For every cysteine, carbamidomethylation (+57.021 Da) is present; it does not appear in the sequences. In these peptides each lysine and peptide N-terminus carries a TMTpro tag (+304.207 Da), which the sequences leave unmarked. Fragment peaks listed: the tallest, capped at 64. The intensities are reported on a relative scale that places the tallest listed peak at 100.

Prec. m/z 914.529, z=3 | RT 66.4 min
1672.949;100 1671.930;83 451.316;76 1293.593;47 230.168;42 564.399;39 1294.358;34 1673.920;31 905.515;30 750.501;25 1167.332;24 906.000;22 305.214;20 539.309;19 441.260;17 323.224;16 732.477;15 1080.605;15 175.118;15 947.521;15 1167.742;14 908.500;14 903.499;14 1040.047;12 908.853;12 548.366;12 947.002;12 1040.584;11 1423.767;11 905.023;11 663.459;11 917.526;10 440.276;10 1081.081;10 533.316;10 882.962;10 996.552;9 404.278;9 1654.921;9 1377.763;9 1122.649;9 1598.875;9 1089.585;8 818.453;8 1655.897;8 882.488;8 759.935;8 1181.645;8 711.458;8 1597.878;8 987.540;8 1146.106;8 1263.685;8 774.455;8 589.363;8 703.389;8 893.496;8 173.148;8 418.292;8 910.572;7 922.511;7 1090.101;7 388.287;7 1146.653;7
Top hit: STTLRVDQSILTGESVSVIK
ID confidence: 99%
Runners-up: n/a
Formula: C107[13C]14H211N27[15N]4O39
Intensity explained: 29%
Cleavages seen: 11 of 19
Order not shown by the fragments: S1-D7, Q8-I10
Matched peaks: {"451.316": "y1", "533.316": "y7(2+)", "539.309": "b7(2+)", "564.399": "y2", "663.459": "y3", "703.389": "b10(2+)", "732.477": "y4-H2O", "750.501": "y4", "759.935": "b11(2+)", "903.499": "b14(2+)", "908.853": "precursor-NH3(3+)", "947.002": "b15(2+)", "987.540": "b16-H2O(2+)", "996.552": "b16(2+)", "1040.047": "b17(2+)", "1080.605": "b18-H2O(2+)", "1081.081": "b18-NH3(2+)", "1089.585": "b18(2+)", "1122.649": "y8"}

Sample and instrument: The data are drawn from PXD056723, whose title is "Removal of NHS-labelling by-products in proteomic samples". Species listed for the study: Homo sapiens and Bos taurus. The protein sample was treated with trypsin for digestion. The spectra come from Orbitrap Ascend, and fragmentation was by HCD.